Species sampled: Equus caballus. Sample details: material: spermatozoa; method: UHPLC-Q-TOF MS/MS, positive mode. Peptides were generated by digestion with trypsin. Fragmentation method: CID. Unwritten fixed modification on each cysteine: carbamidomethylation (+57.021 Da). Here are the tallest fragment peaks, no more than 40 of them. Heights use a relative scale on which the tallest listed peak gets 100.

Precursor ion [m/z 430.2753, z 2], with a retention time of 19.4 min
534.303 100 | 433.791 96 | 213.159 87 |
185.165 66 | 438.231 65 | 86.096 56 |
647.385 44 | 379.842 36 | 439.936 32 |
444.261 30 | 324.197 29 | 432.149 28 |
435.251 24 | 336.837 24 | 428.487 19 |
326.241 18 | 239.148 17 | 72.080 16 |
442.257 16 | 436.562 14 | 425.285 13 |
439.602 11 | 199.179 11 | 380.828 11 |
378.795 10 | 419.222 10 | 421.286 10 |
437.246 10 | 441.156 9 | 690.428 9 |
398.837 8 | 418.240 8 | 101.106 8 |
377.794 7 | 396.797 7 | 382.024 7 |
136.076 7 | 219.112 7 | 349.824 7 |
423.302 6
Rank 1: LVLPYVR - likely
Measured neutral mass: 858.536 Da
Interpreted peaks:
534.303 100 = y4 | 433.791 96 = unknown | 213.159 87 = b2 |
185.165 66 = a2 | 438.231 65 = unknown | 86.096 56 = immonium L/I |
647.385 44 = y5 | 379.842 36 = unknown | 439.936 32 = unknown |
444.261 30 = unknown | 324.197 29 = y5++ | 432.149 28 = unknown |
435.251 24 = unknown | 336.837 24 = unknown | 428.487 19 = unknown |
326.241 18 = b3 | 239.148 17 = unknown | 72.080 16 = immonium V |
442.257 16 = unknown | 436.562 14 = unknown | 425.285 13 = unknown |
439.602 11 = unknown | 199.179 11 = unknown | 380.828 11 = unknown |
378.795 10 = unknown | 419.222 10 = unknown | 421.286 10 = unknown |
437.246 10 = y3 | 441.156 9 = unknown | 690.428 9 = unknown |
398.837 8 = unknown | 418.240 8 = unknown | 101.106 8 = unknown |
377.794 7 = unknown | 396.797 7 = unknown | 382.024 7 = unknown |
136.076 7 = immonium Y | 219.112 7 = unknown | 349.824 7 = unknown |
423.302 6 = unknown